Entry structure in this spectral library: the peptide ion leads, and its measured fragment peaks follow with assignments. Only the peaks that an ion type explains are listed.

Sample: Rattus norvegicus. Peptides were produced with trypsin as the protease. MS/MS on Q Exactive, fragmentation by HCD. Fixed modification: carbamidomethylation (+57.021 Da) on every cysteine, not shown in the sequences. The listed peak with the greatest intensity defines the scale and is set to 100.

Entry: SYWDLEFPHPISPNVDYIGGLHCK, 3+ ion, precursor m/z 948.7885
147.1124|7 y1
159.0917|81 immonium W
173.1282|8 int IS-CO
183.1494|6 int PI-CO
201.1233|8 int IS
207.1250|9 int PH-CO
211.1440|4 int PI
212.1033|6 int PN
223.1078|100 a2
229.1181|5 int DL
235.1195|26 int PH
251.1025|24 b2
298.1762|4 int PIS
302.1135|22 int WD
307.1432|14 y2
350.1486|3 int YW
358.1616|6 int DLE
365.1901|3 int GGLH
415.1960|5 int WDL
426.1951|4 int PNVD
437.1816|6 b3
444.2012|17 y3
511.2306|5 int EFPH
544.2366|6 int WDLE
552.2070|16 b4
557.2902|3 y4
614.3013|6 y5
638.3057|3 y11²⁺
665.2904|6 b5
671.3288|42 y6
686.8405|5 y12²⁺
687.3393|5 y12²⁺ 13C
730.3564|4 y13²⁺
784.4124|19 y7
794.3289|4 b6
835.4242|13 y15²⁺
894.9463|7 y16-H2O²⁺
903.9487|10 y16²⁺
952.4776|20 y17²⁺
1017.5015|5 y18-NH3²⁺
1026.0128|10 y18²⁺
1062.5049|22 y9
1081.5326|9 y19-H2O²⁺
1082.0150|6 y19-NH3²⁺
1090.5309|10 y19²⁺
1147.0826|15 y20²⁺
1161.5730|7 y10
1204.5956|24 y21²⁺
1275.6250|4 y11
1289.1090|3 y22-NH3²⁺
1297.6290|19 y22²⁺
1372.6689|20 y12
1459.6976|14 y13
1472.6724|4 b12
1572.7809|4 y14
1669.8352|41 y15
1806.8809|3 y16
1903.9288|4 y17
Confidence: confident, 99%

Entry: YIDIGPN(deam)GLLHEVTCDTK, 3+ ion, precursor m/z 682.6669
147.1124|13 y1
230.1504|5 y2-H2O
248.1604|31 y2
249.1596|100 a2
270.1092|8 int GPN(deam)
277.1546|20 b2
286.1385|4 int DIG
363.1868|6 y3
364.1871|10 a3
383.1919|10 int DIGP
392.1820|36 b3
523.2142|6 y4
624.2645|10 y5
723.3325|10 y6
742.8501|10 y13²⁺
771.3652|20 y14²⁺
827.9066|5 y15²⁺
852.3773|15 y7
885.4238|14 y16²⁺
989.4288|23 y8
1102.5294|15 y9
1215.6036|4 y10
1272.6183|8 y11
Confidence: fairly confident, 95%

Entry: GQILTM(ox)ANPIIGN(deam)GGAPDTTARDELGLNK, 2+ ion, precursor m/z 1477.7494
186.0871|17 b2
249.0906|3 int TM(ox)
261.1567|5 y2
299.1705|19 b3
325.1866|3 int NPI
333.1230|4 int M(ox)AN
374.2407|4 y3
412.2548|7 b4
431.2603|13 y4
433.2099|3 int LTM(ox)A
434.1678|9 int TM(ox)AN
495.2907|3 b5-H2O
496.2782|4 b5-NH3
513.3040|6 b5
544.3448|6 y5
642.3246|7 b6-H2O
660.3373|11 b6
667.3744|5 b7-CH4SO
673.3866|11 y6
713.3630|7 b7-H2O
714.3418|4 b7-NH3
731.3756|13 b7
781.4149|9 b8-CH4SO
788.4086|3 y7
817.4218|3 a8
827.4062|7 b8-H2O
828.3962|14 b8-NH3
845.4135|20 b8
944.5127|4 y8
991.5496|5 b10-CH4SO
1015.5424|4 y9
1037.5477|3 b10-H2O
1038.5277|6 b10-NH3
1055.5513|16 b10
1116.5907|5 y10
1150.6229|3 b11-H2O
1151.6132|6 b11-NH3
1168.6384|17 b11
1217.6510|24 y11
1225.6418|3 b12
1276.6827|8 b13-CH4SO
1340.6904|15 b13
1411.6914|4 y13-H2O
1412.7140|3 y13-NH3
1429.7186|26 y13
1436.7341|3 b15-H2O
1437.7307|6 b15-NH3
1468.7152|6 p-H2O²⁺
1500.7524|4 y14
1557.7823|6 y15
1596.7869|4 y16-H2O
1597.7722|6 y16-NH3
1614.8070|100 y16
1711.8245|3 y17-H2O
1729.8395|19 y17
1737.8258|3 b18
1768.8282|6 y18-H2O
1769.8296|8 y18-NH3
1786.8591|56 y18
1882.8989|3 y19-NH3
1899.9465|22 y19
2012.9943|3 y20
2092.0530|4 y21-H2O
2093.0381|5 y21-NH3
2110.0530|43 y21
2224.1226|13 y22
2282.0654|3 b23
2295.1997|7 y23
Confidence: confident, 99%

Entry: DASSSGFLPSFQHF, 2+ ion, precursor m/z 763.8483
159.0767|77 a2
187.0716|100 b2
256.0924|41 b3-H2O
274.1042|32 b3
292.1297|25 int SGF
303.1445|95 y2
343.1265|33 b4-H2O
413.1932|17 y3-H2O
460.2202|33 int PSFQ
578.2755|16 y4
597.2778|45 int PSFQH
652.2538|21 b7
665.3026|24 y5
744.3417|25 y6-H2O
745.3352|15 y6-NH3
857.4280|21 y7-H2O
875.4402|72 y7
1022.5101|21 y8
1079.5391|50 y9
1166.5616|32 y10
1253.5895|24 y11
1323.6093|14 y12-NH3
1324.6155|16 y12-NH3 13C
Confidence: confident, 99%